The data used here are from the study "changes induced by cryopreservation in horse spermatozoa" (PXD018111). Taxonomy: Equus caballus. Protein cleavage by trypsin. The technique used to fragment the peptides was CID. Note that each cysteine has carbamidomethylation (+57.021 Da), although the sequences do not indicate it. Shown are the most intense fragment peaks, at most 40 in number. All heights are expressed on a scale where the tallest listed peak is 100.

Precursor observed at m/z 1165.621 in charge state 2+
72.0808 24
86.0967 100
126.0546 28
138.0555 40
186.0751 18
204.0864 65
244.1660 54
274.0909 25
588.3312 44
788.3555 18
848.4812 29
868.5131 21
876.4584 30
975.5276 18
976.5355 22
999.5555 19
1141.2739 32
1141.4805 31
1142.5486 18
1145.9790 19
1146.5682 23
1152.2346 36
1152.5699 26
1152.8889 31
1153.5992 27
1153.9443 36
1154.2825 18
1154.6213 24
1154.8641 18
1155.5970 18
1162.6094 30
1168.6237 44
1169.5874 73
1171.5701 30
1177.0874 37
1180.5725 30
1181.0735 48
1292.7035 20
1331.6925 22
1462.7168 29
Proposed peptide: ILSDLNLVMYPELGYVIYSK
Confidence: 60%
Neutral mass: 2329.227 Da
Peak annotations: 72.0808 -> immonium V, 86.0967 -> immonium L/I, 868.5131 -> b8, 999.5555 -> b9, 1162.6094 -> b10, 1168.6237 -> y10, 1331.6925 -> y11, 1462.7168 -> y12